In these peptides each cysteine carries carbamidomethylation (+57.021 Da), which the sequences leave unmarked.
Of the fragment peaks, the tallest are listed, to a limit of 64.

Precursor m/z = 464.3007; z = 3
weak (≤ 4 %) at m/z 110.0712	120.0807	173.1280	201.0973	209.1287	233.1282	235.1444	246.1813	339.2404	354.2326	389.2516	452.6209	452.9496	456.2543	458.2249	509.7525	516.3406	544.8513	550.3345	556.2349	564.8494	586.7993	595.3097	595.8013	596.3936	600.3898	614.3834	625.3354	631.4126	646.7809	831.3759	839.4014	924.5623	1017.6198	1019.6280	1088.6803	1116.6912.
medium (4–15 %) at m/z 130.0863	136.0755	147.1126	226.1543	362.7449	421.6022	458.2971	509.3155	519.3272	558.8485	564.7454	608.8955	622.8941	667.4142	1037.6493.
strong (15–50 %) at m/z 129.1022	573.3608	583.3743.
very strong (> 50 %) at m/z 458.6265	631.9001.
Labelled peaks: y1 (147.1126) | y2 (246.1813) | y6 (667.4142) | y8 (924.5623) | y9 (1037.6493) | y9++ (519.3272) | y10++ (583.3743) | y10+++ (389.2516) | y11++ (631.9001) | y11+++ (421.6022) | b2 (226.1543) | b6++ (362.7449) | b9++ (516.3406) | b10++ (573.3608) | b11++ (622.8941) | y1-H2O (129.1022) | y1-NH3 (130.0863) | y9-H2O (1019.6280) | b2-NH3 (209.1287) | b6-NH3++ (354.2326) | b10-NH3++ (564.8494) | b11-NH3++ (614.3834) | parent-H2O+++ (458.2971) | parent-NH3+++ (458.6265) | int PKI (339.2404)
Best candidate: KPKITRPPINVK
Estimated probability: 99%
Could also be: -
Modifications: none | Formula: C64H115N19O15 | Calculated monoisotopic mass: 1389.8820 Da

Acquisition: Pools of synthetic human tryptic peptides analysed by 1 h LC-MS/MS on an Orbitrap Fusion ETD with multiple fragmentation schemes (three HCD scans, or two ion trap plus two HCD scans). Conditions of this sample: run type: standard. Note that fragmentation was by HCD. Material: synthetic peptides.